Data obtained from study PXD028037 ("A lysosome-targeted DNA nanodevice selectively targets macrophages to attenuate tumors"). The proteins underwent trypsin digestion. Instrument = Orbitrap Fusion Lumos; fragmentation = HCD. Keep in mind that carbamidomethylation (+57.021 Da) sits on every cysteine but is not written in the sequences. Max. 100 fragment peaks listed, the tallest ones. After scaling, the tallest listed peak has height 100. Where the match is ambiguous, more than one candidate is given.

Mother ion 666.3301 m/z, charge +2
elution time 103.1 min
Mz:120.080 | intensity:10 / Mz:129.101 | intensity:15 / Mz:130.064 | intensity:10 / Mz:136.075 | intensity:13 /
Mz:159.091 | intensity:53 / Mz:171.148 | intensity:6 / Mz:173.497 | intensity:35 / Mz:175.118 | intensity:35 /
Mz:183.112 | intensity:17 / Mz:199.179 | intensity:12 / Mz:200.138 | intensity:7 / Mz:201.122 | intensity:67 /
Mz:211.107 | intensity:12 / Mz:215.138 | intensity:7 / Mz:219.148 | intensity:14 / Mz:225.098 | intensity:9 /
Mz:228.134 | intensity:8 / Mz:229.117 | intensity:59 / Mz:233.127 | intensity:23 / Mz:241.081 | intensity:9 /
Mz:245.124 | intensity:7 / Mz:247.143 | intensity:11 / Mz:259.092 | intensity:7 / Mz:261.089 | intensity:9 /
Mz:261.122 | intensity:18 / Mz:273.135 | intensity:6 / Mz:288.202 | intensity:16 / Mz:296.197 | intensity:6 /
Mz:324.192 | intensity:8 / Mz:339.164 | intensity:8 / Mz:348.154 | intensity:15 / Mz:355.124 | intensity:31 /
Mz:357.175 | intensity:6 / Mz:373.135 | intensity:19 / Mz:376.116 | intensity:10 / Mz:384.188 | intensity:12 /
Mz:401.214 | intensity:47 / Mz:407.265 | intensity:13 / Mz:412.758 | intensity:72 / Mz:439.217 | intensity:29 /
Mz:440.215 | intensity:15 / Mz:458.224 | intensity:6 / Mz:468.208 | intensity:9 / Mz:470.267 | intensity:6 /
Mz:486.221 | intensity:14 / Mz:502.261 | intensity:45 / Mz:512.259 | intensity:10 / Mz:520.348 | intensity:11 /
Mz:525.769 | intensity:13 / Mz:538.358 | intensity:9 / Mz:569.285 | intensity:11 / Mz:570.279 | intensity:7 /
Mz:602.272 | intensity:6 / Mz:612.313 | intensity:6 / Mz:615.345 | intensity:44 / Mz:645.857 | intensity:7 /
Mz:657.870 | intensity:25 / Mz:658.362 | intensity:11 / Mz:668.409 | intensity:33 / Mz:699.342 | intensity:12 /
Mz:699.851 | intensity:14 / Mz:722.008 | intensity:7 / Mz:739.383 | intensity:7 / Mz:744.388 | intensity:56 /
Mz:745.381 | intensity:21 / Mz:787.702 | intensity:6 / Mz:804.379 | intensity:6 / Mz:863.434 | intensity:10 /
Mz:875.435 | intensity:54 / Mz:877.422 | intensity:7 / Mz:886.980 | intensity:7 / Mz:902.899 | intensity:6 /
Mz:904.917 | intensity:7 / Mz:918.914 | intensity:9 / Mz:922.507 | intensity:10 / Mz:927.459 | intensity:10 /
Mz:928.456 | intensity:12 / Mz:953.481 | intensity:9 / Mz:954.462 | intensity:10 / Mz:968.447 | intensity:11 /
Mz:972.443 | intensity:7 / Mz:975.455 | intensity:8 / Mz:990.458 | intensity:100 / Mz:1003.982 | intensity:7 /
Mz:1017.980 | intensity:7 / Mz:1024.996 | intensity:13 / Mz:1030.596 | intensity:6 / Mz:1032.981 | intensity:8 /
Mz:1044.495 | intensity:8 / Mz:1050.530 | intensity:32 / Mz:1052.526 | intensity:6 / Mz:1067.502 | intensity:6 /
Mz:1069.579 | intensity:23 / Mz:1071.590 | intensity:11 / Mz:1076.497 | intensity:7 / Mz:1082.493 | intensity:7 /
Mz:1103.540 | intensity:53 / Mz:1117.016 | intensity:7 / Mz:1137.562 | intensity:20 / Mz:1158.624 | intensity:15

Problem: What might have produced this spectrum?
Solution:
* EVIDMELTPER: firm

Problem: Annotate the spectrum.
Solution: 175.12 = y1 | 201.12 = a2 | 211.11 = b2-H2O | 229.12 = b2 | 324.19 = b3-H2O | 376.12 = int DME | 384.19 = y3-NH3 | 401.21 = y3 | 439.22 = b4-H2O | 502.26 = y4 | 615.35 = y5 | 744.39 = y6 | 875.44 = y7 | 972.44 = y8-H2O | 990.46 = y8 | 1103.54 = y9

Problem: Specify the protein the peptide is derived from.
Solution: E3 ubiquitin-protein ligase RNF213 (Rnf213, E9Q555), residues 2098 to 2108.